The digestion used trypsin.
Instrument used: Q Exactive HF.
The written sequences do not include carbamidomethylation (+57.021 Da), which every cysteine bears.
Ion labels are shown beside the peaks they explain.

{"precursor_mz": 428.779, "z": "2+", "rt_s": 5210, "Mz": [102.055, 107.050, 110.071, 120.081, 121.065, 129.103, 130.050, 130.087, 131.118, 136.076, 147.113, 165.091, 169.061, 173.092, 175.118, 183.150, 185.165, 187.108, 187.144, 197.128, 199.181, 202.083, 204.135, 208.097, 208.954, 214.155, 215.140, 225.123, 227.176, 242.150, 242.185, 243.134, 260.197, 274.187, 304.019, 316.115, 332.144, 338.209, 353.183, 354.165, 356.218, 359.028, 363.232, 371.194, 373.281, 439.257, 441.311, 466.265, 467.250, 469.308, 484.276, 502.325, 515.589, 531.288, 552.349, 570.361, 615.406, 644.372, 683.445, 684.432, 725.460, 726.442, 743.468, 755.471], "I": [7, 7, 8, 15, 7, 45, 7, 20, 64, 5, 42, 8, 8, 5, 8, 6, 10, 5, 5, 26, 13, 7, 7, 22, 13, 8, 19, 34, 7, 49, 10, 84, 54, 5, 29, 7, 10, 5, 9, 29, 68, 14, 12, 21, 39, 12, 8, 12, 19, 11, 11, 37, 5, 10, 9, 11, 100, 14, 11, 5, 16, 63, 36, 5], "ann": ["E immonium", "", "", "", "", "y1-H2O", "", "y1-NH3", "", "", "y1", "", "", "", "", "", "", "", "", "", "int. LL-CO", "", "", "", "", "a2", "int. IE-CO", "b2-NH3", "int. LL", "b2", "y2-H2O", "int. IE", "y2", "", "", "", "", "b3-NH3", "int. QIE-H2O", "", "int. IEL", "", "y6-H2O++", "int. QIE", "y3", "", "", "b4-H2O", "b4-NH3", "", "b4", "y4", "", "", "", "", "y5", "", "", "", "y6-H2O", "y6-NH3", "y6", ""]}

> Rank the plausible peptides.
LQIELLK (99%)

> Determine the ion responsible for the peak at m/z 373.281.
At m/z 373.281: y3, corresponding to the last 3 residues (LLK), charge 1+.

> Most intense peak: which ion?
The peak at m/z 615.406 comes from y5, that is, the last 5 residues (IELLK), charge 1+.